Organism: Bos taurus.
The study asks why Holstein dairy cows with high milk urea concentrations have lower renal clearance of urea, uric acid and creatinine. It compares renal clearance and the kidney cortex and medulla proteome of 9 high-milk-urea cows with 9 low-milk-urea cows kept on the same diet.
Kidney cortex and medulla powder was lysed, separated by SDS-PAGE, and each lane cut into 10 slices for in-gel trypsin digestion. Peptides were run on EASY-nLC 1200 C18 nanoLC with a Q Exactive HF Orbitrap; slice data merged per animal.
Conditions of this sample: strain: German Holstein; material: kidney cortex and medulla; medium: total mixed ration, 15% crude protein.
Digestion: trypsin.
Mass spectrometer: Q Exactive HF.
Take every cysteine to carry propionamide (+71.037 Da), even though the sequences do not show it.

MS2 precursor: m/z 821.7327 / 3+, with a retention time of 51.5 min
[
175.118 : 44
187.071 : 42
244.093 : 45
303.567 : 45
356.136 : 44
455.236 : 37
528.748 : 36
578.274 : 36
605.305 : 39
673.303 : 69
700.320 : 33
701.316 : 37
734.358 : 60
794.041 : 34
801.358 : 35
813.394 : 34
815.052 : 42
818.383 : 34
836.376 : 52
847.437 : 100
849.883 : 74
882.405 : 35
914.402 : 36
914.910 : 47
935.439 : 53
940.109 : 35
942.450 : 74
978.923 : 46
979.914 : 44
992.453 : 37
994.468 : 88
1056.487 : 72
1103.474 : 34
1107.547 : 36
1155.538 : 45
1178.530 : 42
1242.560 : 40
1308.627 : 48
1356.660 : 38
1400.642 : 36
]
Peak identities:
  605.305 y(5)
  734.358 y(6) +E
  847.437 y(7) +I
  994.468 y(8) +M[Oxidation]
  1107.547 y(9) +L
  1308.627 y(11) +SN
  813.394 b(6)
  942.450 b(7) +E
  1056.487 b(8) +N
  528.748 b(8)++
  1155.538 b(9) +V
  578.274 b(9)++
  1242.560 b(10) +S
  978.923 b(16)-NH3++
Call: WRVENQENVSNLM[Oxidation]IEDTELK (90%)
Molecular formula: C104H167N29O38S
Monoisotopic mass: 2462.1748 Da
Backbone bonds with an ion: 10 of 19
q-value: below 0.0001
Protein: Adenylyl cyclase-associated protein 1 (CAP1, Q3SYV4)
Location: 326-345
Organism: Bos taurus
Precursor neutral mass: 2462.176 Da
Residues the ladder does not order: W1-Q6, D16-K20